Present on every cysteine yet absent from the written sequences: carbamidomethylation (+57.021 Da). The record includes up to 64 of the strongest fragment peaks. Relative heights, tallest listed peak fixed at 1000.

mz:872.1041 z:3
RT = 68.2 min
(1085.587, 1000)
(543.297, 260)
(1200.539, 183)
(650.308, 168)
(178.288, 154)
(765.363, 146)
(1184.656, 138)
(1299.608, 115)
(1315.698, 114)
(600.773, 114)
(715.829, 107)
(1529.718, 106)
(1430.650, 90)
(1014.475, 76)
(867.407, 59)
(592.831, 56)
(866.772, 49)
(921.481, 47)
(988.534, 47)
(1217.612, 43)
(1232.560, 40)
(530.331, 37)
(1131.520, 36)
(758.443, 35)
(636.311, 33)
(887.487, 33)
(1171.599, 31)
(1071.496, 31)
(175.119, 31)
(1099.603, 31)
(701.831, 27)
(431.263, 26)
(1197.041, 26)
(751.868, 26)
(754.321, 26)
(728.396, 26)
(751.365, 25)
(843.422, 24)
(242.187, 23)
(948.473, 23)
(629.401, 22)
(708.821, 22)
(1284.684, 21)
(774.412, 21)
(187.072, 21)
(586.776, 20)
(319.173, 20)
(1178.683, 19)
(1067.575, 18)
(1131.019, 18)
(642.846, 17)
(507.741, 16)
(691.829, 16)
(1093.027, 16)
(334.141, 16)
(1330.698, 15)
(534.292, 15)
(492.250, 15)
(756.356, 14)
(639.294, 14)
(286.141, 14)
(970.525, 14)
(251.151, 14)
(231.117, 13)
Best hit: LHNME(+14.02)DLFGEVMVPTEEVVE(+14.02)IR - medium
Fragment annotation:
mz,ion
175.119,y1
187.072,int(GE)
231.117,int(VM)
251.151,b2
286.141,int(GEV)
334.141,int(FGE)
431.263,y3
507.741,b8²⁺
530.331,y4
534.292,y9-H2O²⁺
543.297,y9²⁺
592.831,y10²⁺
600.773,b10²⁺
629.401,y5
639.294,b5
650.308,b11²⁺
715.829,b12²⁺
754.321,b6
756.356,b13-H2O²⁺
758.443,y6
765.363,b13²⁺
867.407,b7
887.487,y7
970.525,y8-H2O
988.534,y8
1014.475,b8
1067.575,y9-H2O
1071.496,b9
1085.587,y9
1184.656,y10
1200.539,b10
1299.608,b11
1315.698,y11
1430.650,b12
1529.718,b13

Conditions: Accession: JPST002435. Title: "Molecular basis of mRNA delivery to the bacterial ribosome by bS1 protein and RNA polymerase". The biological material was derived from Escherichia coli. Recorded for this sample: fraction: peptide SEC fraction 6. The peptides result from digestion with trypsin. The spectra come from Orbitrap Fusion Lumos, and fragmentation was by HCD.